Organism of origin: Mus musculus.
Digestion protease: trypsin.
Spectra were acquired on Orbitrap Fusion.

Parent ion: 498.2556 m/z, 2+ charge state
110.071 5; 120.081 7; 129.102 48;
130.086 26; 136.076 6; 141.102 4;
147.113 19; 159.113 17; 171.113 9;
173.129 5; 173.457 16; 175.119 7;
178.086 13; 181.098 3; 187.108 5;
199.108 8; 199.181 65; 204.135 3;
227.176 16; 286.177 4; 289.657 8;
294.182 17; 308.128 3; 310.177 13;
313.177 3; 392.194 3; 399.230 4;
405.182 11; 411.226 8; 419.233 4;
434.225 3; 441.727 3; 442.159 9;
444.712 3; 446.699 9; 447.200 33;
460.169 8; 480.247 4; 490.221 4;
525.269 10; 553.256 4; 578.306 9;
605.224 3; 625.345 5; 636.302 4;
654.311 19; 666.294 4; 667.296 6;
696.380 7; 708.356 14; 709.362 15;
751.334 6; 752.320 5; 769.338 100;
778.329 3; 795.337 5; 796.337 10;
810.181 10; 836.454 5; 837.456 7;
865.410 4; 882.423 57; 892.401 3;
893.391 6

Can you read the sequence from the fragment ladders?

The precursor at m/z 498.2556 with charge 2+ has a neutral mass of 994.497 Da.

Take water plus a proton (19.018) as the start and read the y series from the C-terminus:
y1 147.113: +128.095 = K
y2 310.177: +163.064 = Y
y3 411.226: +101.049 = T
y4 525.269: +114.043 = N
y5 654.311: +129.042 = E
y6 769.338: +115.027 = D
y7 882.423: +113.085 = L/I
Whole peptide (MH+) minus the last y ion: 113.08 = L/I

The matched sequence, ILDENTYK, has a theoretical mass of 994.497 Da. Caveat: nothing in these steps tells L from I.

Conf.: 99%
Peak identities:
y1-H2O+	129.102
y1-NH3+	130.086
imm. Y	136.076
y1+	147.113
a2+	199.181
b2+	227.176
y2+	310.177
y3+	411.226
internal DENT	460.169
y4+	525.269
y5-H2O+	636.302
y5+	654.311
y6-H2O+	751.334
y6+	769.338
y7+	882.423